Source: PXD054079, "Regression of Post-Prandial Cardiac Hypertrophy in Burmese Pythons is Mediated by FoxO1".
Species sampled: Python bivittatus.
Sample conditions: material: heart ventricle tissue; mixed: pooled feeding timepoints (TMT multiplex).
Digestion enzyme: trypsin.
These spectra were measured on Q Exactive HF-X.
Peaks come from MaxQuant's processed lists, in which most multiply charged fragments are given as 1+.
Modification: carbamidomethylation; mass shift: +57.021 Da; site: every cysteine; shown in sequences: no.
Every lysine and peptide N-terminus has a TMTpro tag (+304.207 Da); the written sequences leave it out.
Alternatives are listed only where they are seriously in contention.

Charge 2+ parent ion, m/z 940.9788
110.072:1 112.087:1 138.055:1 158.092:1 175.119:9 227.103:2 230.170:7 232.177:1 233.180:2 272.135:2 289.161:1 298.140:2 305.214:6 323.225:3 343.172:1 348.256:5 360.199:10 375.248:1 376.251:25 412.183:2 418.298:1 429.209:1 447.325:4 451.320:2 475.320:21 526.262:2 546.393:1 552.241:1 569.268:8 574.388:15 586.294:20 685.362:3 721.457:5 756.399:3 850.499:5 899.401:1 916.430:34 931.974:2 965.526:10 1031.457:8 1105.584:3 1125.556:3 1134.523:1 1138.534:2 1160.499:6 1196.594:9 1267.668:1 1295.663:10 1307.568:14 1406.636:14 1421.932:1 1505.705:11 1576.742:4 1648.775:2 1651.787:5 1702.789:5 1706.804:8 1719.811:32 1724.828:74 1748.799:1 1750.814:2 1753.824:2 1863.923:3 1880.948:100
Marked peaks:
| m/z | ion |
|---|---|
| 175.119 | y1 |
| 289.161 | y2 |
| 360.199 | y3 |
| 586.294 | y5 |
| 685.362 | y6 |
| 756.399 | y7 |
| 916.430 | y8 |
| 1031.457 | y9 |
| 1160.499 | y10 |
| 1307.568 | y11 |
| 1406.636 | y12 |
| 1505.705 | y13 |
| 376.251 | b1 |
| 475.320 | b2 |
| 574.388 | b3 |
| 721.457 | b4 |
| 850.499 | b5 |
| 965.526 | b6 |
| 1125.556 | b7 |
| 1196.594 | b8 |
| 1295.663 | b9 |
| 158.092 | y1-NH3 |
| 272.135 | y2-NH3 |
| 343.172 | y3-NH3 |
| 569.268 | y5-NH3 |
| 899.401 | y8-NH3 |
| 348.256 | a1 |
| 447.325 | a2 |
| 546.393 | a3 |
| 1267.668 | a9 |
| 931.974 | precursor-H2O^2 |
| 1880.948 | precursor |
| 227.103 | int PE |
| 298.140 | int PEA |
| 412.183 | int PEAN |
| 112.087 | Imm-R-NH3 |
| 305.214 | intact tag |
Sequence: AVVFEDCAVPEANR
ID confidence: 0.99
Lower-ranked matches: none in contention
PTMs: only the fixed ones; Formula: C75[13C]7H130N20[15N]2O26S; Monoisotopic mass: 1879.9423 Da; Mass error: +0.4 ppm; Explained intensity: 69%; Bonds covered: 12 of 13; Protein: Isobutyryl-CoA dehydrogenase, mitochondrial (ACAD8, A0A9F2NC77); Protein's organism: Python bivittatus; Order not shown by the fragments: P10-E11